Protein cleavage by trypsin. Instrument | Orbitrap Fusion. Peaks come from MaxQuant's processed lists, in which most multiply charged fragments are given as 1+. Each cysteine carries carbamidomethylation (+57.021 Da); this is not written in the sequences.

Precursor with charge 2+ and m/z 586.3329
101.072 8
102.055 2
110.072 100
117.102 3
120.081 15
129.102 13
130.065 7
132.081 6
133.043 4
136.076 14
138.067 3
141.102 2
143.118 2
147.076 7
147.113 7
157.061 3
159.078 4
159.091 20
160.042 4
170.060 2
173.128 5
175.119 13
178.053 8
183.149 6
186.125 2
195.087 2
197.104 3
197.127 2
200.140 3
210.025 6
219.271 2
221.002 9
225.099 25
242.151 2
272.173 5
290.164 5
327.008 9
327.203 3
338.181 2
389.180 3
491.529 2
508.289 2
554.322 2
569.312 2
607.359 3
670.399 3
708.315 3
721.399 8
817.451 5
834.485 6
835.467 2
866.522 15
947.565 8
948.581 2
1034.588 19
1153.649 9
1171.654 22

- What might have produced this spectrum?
    HSLLNVFVSR: 99%

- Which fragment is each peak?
  110.07 imm H; 120.08 imm F; 175.12 y1; 197.10 a2; 225.10 b2; 327.20 int. LNV; 338.18 b3; 508.29 y4; 607.36 y5; 721.40 y6; 817.45 y7-NH3; 834.49 y7; 947.57 y8; 1034.59 y9; 1171.65 prec

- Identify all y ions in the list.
  y1, y4, y5, y6, y7, y8 and y9.